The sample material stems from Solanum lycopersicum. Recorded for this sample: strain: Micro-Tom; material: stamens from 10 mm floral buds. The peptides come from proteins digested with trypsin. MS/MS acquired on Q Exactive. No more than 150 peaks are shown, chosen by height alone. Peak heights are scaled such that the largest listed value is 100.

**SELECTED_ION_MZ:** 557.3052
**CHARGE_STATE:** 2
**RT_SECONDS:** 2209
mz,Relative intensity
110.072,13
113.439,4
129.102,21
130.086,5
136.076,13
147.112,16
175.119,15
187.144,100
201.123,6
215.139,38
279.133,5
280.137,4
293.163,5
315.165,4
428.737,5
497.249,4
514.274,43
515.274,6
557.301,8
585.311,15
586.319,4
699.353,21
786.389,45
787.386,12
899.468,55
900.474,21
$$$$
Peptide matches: {"TILSNAPAGNR": "confident, 99%"}
Mods: none | Monoisotopic mass: 1112.5938 Da | Mass error: +1.8 ppm | Organism: Solanum lycopersicum | Neutral mass: 1112.596 Da | Order taken from the database: T1-I2, P7-N10
Annotated peaks:
ion	m/z
y1	175.119
a2	187.144
int LS	201.123
b2	215.139
y6++	293.163
int LSN	315.165
y5-NH3	497.249
y5	514.274
y5 iso1	515.274
p++	557.301
y6	585.311
y6 iso1	586.319
y7	699.353
y8	786.389
y8 iso1	787.386
y9	899.468
y9 iso1	900.474